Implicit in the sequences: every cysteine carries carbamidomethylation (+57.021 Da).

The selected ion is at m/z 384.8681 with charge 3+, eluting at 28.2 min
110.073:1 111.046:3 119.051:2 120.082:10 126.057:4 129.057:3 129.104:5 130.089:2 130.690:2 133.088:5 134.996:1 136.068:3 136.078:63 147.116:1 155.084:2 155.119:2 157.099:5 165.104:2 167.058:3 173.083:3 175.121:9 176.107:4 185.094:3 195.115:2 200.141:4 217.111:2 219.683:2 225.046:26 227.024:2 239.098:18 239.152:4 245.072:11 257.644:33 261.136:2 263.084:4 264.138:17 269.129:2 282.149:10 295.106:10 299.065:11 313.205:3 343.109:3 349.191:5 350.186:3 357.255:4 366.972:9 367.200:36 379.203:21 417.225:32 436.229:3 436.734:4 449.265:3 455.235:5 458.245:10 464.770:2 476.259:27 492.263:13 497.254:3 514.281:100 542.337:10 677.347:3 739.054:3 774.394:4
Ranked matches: {"SPPPPYPGNAR": "confident, 99%"}
Modified residues: none; Elemental formula: C52H77N15O15; Monoisotopic mass: 1151.5724 Da; Cleavages seen: 7 of 10; Taxon: Homo sapiens; Neutral mass: 1151.582 Da
Fragment matches: 136.078 immonium Y; 155.084 internal PG; 157.099 a2; 175.121 y1; 185.094 b2; 195.115 internal PP; 257.644 y5^2+; 264.138 b3-H2O; 269.129 internal PGN; 282.149 b3; 379.203 b4; 417.225 y4; 436.229 y8^2+; 436.734 y8^2+ isotope; 455.235 internal PPPY; 458.245 b5-H2O; 476.259 b5; 497.254 y5-NH3; 514.281 y5; 677.347 y6; 774.394 y7

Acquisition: Derived from Homo sapiens. Proteins were subjected to digestion with trypsin. Ions fragmented via HCD.